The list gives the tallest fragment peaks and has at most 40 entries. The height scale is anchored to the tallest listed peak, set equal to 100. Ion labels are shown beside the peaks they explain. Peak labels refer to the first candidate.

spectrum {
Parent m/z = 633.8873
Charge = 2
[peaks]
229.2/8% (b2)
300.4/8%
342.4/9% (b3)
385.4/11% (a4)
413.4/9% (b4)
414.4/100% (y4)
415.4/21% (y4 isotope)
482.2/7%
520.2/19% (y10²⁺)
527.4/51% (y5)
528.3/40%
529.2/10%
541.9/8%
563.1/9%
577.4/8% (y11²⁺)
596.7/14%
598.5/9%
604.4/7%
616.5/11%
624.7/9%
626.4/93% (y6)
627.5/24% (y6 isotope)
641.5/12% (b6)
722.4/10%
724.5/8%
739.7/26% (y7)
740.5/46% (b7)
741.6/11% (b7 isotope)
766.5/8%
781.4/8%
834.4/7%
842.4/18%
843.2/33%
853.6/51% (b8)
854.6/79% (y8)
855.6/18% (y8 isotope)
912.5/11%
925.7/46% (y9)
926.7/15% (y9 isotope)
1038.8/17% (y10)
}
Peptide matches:
- IDIADIVIPVAK, confident, 99%
PTMs: none; Calculated monoisotopic mass: 1265.7595 Da; Intensity explained: 74%; Backbone bonds with an ion: 8 of 11

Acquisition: Species in the dataset: Bathymodiolus thermophilus and Bathymodiolus azoricus. Conditions of this sample: material: gill tissue. Proteolysis was carried out with trypsin. Fragment masses are of low resolution, good to about 0.5 m/z.